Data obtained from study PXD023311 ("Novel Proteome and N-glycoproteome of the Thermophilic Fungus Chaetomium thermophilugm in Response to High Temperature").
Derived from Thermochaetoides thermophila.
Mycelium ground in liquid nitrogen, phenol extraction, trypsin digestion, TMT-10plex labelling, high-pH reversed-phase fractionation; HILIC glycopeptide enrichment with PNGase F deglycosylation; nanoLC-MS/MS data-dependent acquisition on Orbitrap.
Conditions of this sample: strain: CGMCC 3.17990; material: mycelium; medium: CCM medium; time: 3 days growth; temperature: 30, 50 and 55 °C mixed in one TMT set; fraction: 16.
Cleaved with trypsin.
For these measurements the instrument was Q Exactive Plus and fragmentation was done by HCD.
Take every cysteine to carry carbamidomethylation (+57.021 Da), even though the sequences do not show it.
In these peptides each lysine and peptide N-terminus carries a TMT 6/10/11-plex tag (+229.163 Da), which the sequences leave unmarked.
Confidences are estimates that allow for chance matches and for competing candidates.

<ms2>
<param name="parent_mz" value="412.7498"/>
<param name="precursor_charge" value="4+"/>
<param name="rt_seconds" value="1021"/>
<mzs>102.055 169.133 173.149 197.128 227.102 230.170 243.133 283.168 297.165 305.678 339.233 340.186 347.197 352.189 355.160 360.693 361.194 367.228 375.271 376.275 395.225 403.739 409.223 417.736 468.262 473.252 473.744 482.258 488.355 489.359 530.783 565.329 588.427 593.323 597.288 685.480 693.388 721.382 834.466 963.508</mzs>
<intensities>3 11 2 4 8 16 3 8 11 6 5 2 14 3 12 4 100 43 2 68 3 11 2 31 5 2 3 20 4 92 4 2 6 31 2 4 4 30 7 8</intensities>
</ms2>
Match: HPEQLEPVLK (99%)
Mods: only the fixed ones; Chemical formula: C70[13C]8H128N16[15N]2O20; Theoretical neutral mass: 1646.9761 Da; Error: -3.7 ppm; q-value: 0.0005; From protein: 5-methyltetrahydropteroyltriglutamate--homocysteine S-methyltransferase (CTHT_0023250, G0S4R4); Stretches of unproven order: P2-E3
Peak assignments:
b4++ 361.194
y2 489.359
y1 376.275
b1 367.228
b5++ 417.736
b3 593.323
b4 721.382
b6++ 482.258
tag ion 230.170
internal PEQ 355.160
internal PV-CO 169.133
b3++ 297.165
b6 963.508
internal PE 227.102
b5 834.466
y3 588.427
a1 339.233
internal PV 197.128
b7++ 530.783
a4 693.388
y4 685.480
b6-NH3++ 473.744
b4-H2O++ 352.189
internal LE 243.133
immonium E 102.055
internal PEQLE 597.288
b5-NH3++ 409.223
internal LEP 340.186
b6-H2O++ 473.252
a3 565.329